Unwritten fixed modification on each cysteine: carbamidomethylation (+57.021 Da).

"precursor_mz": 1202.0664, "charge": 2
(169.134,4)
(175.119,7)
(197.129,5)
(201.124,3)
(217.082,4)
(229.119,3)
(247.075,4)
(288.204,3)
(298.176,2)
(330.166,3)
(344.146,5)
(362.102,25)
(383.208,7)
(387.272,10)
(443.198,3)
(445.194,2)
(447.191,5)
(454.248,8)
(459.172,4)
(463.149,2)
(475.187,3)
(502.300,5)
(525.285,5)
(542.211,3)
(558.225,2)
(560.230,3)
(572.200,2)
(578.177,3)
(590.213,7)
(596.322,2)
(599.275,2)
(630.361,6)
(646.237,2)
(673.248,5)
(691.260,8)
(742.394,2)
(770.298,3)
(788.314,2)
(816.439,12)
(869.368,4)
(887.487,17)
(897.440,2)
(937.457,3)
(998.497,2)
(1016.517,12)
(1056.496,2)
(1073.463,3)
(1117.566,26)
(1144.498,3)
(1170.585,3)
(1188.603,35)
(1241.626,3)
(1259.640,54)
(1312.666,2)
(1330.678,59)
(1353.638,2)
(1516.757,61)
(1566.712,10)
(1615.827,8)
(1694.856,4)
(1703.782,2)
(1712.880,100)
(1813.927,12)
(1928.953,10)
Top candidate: MDDLDTPVWAAATEAWQDVIR
Certainty: confident
Modifications: none | Monoisotopic mass: 2402.1213 Da | Precursor mass error: -1.3 ppm | Intensity explained: 90% | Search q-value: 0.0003 | Source protein: Vitamin B12-dependent ribonucleotide reductase (nrdJ, A0ABY3YX39) | Order taken from the database: M1-D2, E14-A15
Peaks accounted for: y(1) (175.119); y(2) (288.204); y(3) (387.272); y(4) (502.300); y(5) (630.361); y(6) (816.439); y(8) (1016.517); y(9) (1117.566); y(10) (1188.603); y(11) (1259.640); y(12) (1330.678); y(13) (1516.757); y(14) (1615.827); y(15) (1712.880); y(16) (1813.927); y(17) (1928.953); b(2) (247.075); b(3) (362.102); b(4) (475.187); b(5) (590.213); b(6) (691.260); b(7) (788.314); b(9) (1073.463); b(10) (1144.498); y(10)-H2O (1170.585); y(11)-H2O (1241.626); y(12)-H2O (1312.666); y(15)-H2O (1694.856); b(5)-H2O (572.200); b(6)-H2O (673.248); b(7)-H2O (770.298); b(8)-H2O (869.368); a(4) (447.191); PV-CO internal (169.134); PV internal (197.129); DL-CO internal (201.124); DT internal (217.082); DL internal (229.119); TPV internal (298.176); LDT internal (330.166); DDL internal (344.146); PVW internal (383.208); DLDT internal (445.194); PVWA internal (454.248); DDLD internal (459.172); PVWAA internal (525.285); PVWAAA internal (596.322)

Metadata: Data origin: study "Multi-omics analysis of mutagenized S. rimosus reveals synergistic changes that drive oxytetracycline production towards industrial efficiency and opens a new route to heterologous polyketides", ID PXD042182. Biological source: Streptomyces rimosus subsp. rimosus. Experimental condition: material: cells. Protein cleavage by trypsin. Instrument of acquisition: Q Exactive HF. Fragment m/z values are singly charged equivalents where a charge could be assigned, and as recorded otherwise.